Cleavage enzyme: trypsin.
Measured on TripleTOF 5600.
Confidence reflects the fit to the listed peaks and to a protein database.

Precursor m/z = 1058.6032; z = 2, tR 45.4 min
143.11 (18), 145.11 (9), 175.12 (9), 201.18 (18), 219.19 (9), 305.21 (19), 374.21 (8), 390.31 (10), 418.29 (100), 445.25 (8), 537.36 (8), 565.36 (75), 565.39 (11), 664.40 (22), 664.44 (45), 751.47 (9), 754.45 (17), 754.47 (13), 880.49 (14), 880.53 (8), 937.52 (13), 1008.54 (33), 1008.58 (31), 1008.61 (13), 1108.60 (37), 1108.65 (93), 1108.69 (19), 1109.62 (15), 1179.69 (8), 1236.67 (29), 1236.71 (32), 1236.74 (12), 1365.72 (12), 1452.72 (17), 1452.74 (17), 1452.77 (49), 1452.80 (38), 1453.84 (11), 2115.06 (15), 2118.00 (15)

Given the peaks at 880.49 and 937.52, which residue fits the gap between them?
The residue mass of glycine (G) is 57.02, which matches the gap of 57.03.

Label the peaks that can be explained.
305.21 = tag ion | 374.21 = y4 | 390.31 = a1 | 418.29 = b1 | 445.25 = y5 | 537.36 = a2 | 565.36 = b2 | 664.44 = b3 | 751.47 = b4 | 754.45 = y8 | 880.49 = b5 | 937.52 = b6 | 1008.58 = b7 | 1108.65 = y12 | 1179.69 = y13 | 1236.71 = y14 | 1452.77 = y16

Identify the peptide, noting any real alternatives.
[+304.2054]-LFVSEGAPGSLPVLAAAGR (0.99)

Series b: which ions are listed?
b1, b2, b3, b4, b5, b6 and b7.

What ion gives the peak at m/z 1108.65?
The ion at m/z 1108.65 is y12, corresponding to the last 12 residues (PGSLPVLAAAGR), charge 1+.

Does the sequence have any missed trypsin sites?
No missed cleavages.

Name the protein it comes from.
Methionine--tRNA ligase, cytoplasmic (MARS1, A0ABI7YV69), residues 3 to 21.